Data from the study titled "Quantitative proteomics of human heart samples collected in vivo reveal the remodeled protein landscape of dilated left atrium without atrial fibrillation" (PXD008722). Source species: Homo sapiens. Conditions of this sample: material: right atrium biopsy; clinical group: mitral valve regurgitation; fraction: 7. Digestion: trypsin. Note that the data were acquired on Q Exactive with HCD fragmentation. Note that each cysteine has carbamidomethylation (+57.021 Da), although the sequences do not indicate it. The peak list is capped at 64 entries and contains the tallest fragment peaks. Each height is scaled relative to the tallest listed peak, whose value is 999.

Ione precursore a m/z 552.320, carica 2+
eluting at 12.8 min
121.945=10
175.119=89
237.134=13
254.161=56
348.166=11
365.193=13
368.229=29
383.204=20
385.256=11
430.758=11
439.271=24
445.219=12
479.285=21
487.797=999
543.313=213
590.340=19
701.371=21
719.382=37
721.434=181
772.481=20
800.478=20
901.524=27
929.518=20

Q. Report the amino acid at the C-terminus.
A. Arginine, R.

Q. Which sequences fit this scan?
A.
  EPRPAPAPIR [0.99]

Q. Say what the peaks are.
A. 175.119 -> y1; 385.256 -> y3; 721.434 -> y7; 439.271 -> y8^2+; 487.797 -> y9^2+; 383.204 -> b3; 719.382 -> b7; 929.518 -> b9; 368.229 -> y3-17; 430.758 -> y8-17^2+; 479.285 -> y9-17^2+; 365.193 -> b3-18; 701.371 -> b7-18; 901.524 -> a9; 543.313 -> prec-18^2+; 254.161 -> int. PR; 590.340 -> int. PRPAPA

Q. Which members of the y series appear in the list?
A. y1, y3, y7, y8 and y9.